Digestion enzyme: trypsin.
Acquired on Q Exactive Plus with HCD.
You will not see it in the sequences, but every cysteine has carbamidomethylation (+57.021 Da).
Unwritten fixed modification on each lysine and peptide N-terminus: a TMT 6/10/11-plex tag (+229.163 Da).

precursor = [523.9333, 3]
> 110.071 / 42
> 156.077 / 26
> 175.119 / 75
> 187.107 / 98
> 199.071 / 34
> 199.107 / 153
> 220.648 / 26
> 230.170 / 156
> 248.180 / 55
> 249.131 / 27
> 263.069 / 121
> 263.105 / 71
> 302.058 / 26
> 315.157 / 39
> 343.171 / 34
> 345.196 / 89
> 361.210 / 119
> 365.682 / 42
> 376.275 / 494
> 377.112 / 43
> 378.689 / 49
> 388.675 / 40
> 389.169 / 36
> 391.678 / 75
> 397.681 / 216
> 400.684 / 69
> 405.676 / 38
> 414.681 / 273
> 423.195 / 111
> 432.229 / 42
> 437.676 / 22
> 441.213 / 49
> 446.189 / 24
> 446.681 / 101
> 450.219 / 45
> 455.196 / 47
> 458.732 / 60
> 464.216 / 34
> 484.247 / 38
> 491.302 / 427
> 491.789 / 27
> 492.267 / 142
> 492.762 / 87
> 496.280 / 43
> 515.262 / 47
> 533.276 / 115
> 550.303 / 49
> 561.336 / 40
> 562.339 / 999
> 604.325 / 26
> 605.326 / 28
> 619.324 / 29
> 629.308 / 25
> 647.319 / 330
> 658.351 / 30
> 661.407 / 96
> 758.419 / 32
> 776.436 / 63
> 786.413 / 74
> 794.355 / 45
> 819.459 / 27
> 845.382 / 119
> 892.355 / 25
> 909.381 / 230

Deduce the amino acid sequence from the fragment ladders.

Precursor record: m/z 523.9333 | charge 3+ | neutral mass 1568.778 Da.

In the y series, reading runs from the C-terminus and begins at water plus a proton (19.018):
y1 376.275: +357.257 = K(+229.16)
y2 491.302: +115.027 = D
y3 562.339: +71.037 = A
y4 661.407: +99.068 = V
y5 776.436: +115.029 = D
Last y ion to MH+: 793.35 = a stretch of undetermined residues

b series, N-terminal residue first, counted from a proton (1.007):
b1 345.196: +344.189 = D with the terminal +229.16
b2 432.229: +87.033 = S
b3 533.276: +101.047 = T
b4 647.319: +114.043 = N
b5 794.355: +147.036 = M(+15.99)
b6 909.381: +115.026 = D

DSTNM(ox)DVADK, calculated mass 1568.776 Da, is the peptide that was matched.

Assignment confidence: very strong
Peak identities:
ion	m/z
y3	562.339
y1	376.275
y2	491.302
b4	647.319
b6	909.381
whole tag	230.170
internal-M(ox)D	263.069
b6-CH4SO	845.382
b3	533.276
y4	661.407
b1	345.196
y5	776.436
b3-H2O	515.262
b5	794.355
internal-NM(ox)D	377.112
b2	432.229
y5-H2O	758.419
a4	619.324
b6-NH3	892.355
b4-H2O	629.308